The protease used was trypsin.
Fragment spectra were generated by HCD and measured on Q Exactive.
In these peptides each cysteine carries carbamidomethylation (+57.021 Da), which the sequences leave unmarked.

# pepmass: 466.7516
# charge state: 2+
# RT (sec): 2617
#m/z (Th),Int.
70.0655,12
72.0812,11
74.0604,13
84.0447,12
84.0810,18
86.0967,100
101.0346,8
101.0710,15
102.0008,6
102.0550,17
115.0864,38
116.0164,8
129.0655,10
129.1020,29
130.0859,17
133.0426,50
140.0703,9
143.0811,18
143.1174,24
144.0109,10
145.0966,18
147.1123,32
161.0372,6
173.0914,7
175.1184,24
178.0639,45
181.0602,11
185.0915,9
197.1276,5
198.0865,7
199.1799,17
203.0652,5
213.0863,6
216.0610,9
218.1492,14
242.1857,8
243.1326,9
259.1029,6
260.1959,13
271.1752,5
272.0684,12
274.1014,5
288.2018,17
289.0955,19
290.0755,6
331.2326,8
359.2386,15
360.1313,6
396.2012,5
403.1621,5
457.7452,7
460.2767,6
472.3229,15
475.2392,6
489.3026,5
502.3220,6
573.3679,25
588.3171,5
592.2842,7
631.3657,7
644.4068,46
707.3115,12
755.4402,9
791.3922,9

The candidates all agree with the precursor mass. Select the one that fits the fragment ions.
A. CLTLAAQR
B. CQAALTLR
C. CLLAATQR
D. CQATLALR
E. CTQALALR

Answer: D (CQATLALR).

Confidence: near certain
Assigned peaks: 86.0967 [Imm-L/I]; 133.0426 [a1]; 644.4068 [y6]; 573.3679 [y5]; 175.1184 [y1]; 289.0955 [b2]; 288.2018 [y2]; 101.0710 [Imm-Q]; 359.2386 [y3]; 472.3229 [y4]; 74.0604 [Imm-T]; 272.0684 [b2-NH3]; 84.0447 [Imm-Q-NH3]; 755.4402 [y7-NH3]; 457.7452 [precursor-H2O++]; 360.1313 [b3]; 271.1752 [y2-NH3]